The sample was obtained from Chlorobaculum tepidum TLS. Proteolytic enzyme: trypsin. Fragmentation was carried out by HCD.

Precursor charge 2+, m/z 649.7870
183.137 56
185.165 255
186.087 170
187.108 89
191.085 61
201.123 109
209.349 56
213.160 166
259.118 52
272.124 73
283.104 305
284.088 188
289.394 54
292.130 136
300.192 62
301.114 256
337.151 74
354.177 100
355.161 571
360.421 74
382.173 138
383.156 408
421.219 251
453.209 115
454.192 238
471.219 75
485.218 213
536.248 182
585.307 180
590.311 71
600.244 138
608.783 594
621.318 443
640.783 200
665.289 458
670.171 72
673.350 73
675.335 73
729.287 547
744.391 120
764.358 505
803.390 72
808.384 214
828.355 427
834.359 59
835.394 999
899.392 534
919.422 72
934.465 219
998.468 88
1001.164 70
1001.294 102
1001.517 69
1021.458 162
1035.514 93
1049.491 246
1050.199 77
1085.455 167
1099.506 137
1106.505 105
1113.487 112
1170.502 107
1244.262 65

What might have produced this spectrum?
#1 QGDVAVEDYM(+15.99)R: 0.99

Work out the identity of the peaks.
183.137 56 ?
185.165 255 ?
186.087 170 b2
187.108 89 ?
191.085 61 ?
201.123 109 ?
209.349 56 ?
213.160 166 ?
259.118 52 ?
272.124 73 int(GDV)
283.104 305 b3-H2O
284.088 188 b3-NH3
289.394 54 ?
292.130 136 ?
300.192 62 ?
301.114 256 b3
337.151 74 ?
354.177 100 ?
355.161 571 ?
360.421 74 ?
382.173 138 b4-H2O
383.156 408 b4-NH3
421.219 251 y3-CH4SO
453.209 115 b5-H2O
454.192 238 b5-NH3
471.219 75 b5
485.218 213 y3
536.248 182 y4-CH4SO
585.307 180 ?
590.311 71 ?
600.244 138 y4
608.783 594 ?
621.318 443 ?
640.783 200 precursor-H2O++
665.289 458 y5-CH4SO
670.171 72 ?
673.350 73 ?
675.335 73 ?
729.287 547 y5
744.391 120 ?
764.358 505 y6-CH4SO
803.390 72 ?
808.384 214 ?
828.355 427 y6
834.359 59 ?
835.394 999 y7-CH4SO
899.392 534 y7
919.422 72 ?
934.465 219 y8-CH4SO
998.468 88 y8
1001.164 70 ?
1001.294 102 ?
1001.517 69 ?
1021.458 162 ?
1035.514 93 ?
1049.491 246 y9-CH4SO
1050.199 77 ?
1085.455 167 ?
1099.506 137 ?
1106.505 105 y10-CH4SO
1113.487 112 y9
1170.502 107 y10
1244.262 65 ?

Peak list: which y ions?
y3, y4, y5, y6, y7, y8, y9 and y10.